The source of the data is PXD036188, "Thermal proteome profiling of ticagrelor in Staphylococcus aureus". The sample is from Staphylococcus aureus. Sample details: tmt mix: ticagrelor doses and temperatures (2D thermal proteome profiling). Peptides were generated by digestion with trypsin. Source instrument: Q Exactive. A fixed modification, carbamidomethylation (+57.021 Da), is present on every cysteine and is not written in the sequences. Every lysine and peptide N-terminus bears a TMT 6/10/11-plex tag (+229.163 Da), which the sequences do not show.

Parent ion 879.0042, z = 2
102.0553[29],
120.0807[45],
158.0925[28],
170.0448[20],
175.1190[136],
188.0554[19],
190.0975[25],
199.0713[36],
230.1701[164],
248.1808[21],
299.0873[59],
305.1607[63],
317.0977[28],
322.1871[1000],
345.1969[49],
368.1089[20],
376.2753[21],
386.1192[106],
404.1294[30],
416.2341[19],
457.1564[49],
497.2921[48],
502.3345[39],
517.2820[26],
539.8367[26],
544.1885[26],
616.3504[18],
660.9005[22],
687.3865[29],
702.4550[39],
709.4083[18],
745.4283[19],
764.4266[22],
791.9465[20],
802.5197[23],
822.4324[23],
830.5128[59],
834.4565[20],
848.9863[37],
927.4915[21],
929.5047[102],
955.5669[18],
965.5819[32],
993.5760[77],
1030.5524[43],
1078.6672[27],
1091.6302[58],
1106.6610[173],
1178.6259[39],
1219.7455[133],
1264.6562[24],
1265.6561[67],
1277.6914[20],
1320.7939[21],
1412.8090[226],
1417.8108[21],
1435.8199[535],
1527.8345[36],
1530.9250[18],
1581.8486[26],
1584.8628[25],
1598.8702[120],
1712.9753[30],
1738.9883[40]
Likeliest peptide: DKQYLITDFR
Confidence: 99%
Competing matches: n/a
Elemental formula: C75[13C]8H131N17[15N]2O22
Matched intensity: 67%
Bond coverage: 9 of 9
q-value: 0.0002
Observed mass: 1755.994 Da
Order not shown by the fragments: none
Fragment assignments:
- imm F, 120.0807
- y1-NH3, 158.0925
- y1, 175.1190
- intact tag, 230.1701
- y2-NH3, 305.1607
- y2, 322.1871
- b1, 345.1969
- b7++, 660.9005
- b2, 702.4550
- b8-H2O++, 709.4083
- y6, 764.4266
- b9++, 791.9465
- a3, 802.5197
- b3, 830.5128
- y7, 927.4915
- a4, 965.5819
- b4, 993.5760
- a5, 1078.6672
- b5, 1106.6610
- b6, 1219.7455
- b7, 1320.7939
- y9, 1412.8090
- b8-H2O, 1417.8108
- b8, 1435.8199